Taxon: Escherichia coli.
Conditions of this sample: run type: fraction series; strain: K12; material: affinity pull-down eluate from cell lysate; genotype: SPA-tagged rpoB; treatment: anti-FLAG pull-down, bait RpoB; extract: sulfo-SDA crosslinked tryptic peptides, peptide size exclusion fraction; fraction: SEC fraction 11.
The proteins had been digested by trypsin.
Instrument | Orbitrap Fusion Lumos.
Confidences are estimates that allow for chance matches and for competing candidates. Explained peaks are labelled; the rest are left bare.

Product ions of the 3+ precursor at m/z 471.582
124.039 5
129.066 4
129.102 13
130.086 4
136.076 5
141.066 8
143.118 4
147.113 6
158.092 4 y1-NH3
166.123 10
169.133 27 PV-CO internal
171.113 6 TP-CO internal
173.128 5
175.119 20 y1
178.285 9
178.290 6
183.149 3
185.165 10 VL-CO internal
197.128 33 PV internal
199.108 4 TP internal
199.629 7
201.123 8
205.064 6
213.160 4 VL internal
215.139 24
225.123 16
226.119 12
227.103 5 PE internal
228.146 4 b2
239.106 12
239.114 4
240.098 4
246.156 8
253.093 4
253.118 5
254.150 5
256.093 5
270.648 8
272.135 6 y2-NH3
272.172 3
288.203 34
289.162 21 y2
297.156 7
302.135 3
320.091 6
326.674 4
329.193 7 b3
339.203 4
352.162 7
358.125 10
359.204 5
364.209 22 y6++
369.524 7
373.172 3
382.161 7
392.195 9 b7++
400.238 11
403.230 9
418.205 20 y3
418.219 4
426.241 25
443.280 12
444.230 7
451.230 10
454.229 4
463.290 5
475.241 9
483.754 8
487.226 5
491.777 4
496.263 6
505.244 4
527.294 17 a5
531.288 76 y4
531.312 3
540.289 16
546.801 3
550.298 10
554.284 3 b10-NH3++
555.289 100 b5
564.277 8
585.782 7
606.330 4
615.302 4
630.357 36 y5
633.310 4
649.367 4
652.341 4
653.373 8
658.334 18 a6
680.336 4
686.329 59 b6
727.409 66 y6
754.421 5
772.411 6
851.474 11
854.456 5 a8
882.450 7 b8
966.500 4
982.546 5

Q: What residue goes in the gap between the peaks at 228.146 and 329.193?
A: The peaks are 101.047 apart, matching threonine (T) with residue mass 101.048.

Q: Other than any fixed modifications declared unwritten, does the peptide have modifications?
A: Negative.

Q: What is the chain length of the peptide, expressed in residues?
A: Peptide length = 12 residues.

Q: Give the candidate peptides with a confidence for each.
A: ARTPEMPVLENR (very high)